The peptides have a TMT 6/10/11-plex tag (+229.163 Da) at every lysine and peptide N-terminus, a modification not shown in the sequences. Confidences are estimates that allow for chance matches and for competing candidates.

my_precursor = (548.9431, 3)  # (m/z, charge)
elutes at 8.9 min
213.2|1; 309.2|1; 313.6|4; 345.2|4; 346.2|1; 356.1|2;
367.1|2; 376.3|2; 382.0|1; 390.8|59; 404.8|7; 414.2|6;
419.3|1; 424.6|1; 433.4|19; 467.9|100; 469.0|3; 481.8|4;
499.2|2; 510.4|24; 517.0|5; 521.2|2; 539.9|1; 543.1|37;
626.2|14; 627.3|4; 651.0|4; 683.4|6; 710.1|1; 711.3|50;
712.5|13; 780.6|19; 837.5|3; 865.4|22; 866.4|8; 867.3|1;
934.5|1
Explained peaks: y6 = 626.2 | y6^2 = 313.6 | y7 +G = 683.4 | y8 +P = 780.6 | y8^2 = 390.8 | y9 +G = 837.5 | y10 +P = 934.5 | y10^2 = 467.9 | y14^2 = 651.0 | b1 +D = 345.2 | b3 +PG = 499.2 | b5 +PD = 711.3 | b6^2 +P = 404.8 | b7 +G = 865.4 | b7^2 = 433.4 | b8^2 +P = 481.8 | b9^2 +G = 510.4 | precursor-H2O^3 = 543.1 | y6 iso1 = 627.3 | b5 iso1 = 712.5 | b7 iso1 = 866.4
ID: DPGPDPGPGPDPAAR
Match confidence: very strong, 99%
Formula: C68[13C]4H110N19[15N]O24; Theoretical neutral mass: 1643.8106 Da; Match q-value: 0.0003; Protein: E3 ubiquitin-protein ligase TRIM65 (TRIM65, Q6PJ69); Protein's organism: Homo sapiens; Order taken from the database: P2-G3, P4-D5, P10-R15

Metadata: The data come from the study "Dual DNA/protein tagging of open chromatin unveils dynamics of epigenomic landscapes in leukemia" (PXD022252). The sample material stems from Homo sapiens. Conditions of this sample: material: nuclear lysate; extract: streptavidin enrichment of biotin-tagged chromatin proteins. For digestion, trypsin was used. Tandem mass spectra were obtained on LTQ Orbitrap by means of CID fragmentation. Fragment tolerance: 0.5 m/z.